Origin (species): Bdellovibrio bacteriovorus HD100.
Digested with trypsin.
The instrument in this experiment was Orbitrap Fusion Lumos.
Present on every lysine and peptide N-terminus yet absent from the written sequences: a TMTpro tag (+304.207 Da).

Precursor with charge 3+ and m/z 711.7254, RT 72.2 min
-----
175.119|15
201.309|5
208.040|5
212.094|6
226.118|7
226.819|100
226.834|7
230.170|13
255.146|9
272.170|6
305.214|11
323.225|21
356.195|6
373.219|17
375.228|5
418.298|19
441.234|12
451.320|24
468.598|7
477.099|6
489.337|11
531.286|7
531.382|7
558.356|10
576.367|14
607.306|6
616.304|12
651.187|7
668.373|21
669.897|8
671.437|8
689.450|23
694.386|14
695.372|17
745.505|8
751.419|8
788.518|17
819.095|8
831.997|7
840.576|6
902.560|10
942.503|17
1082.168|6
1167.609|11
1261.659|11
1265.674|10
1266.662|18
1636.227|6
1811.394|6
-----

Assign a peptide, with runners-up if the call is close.
* LASLVNPQTM[Oxidation]QVENIR: 0.99

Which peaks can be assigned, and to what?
{"175.119": "y1+ +R", "531.286": "y4+ +ENI", "616.304": "y10++", "418.298": "b1+ +L", "489.337": "b2+ +A", "576.367": "b3+ +S", "689.450": "b4+ +L", "788.518": "b5+ +V", "902.560": "b6+ +N", "942.503": "y8-CH4SO+", "1167.609": "y10-CH4SO+", "607.306": "y10-H2O++", "558.356": "b3-H2O+", "671.437": "b4-H2O+", "305.214": "cleaved tag"}

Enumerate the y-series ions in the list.
y1, y4 and y10.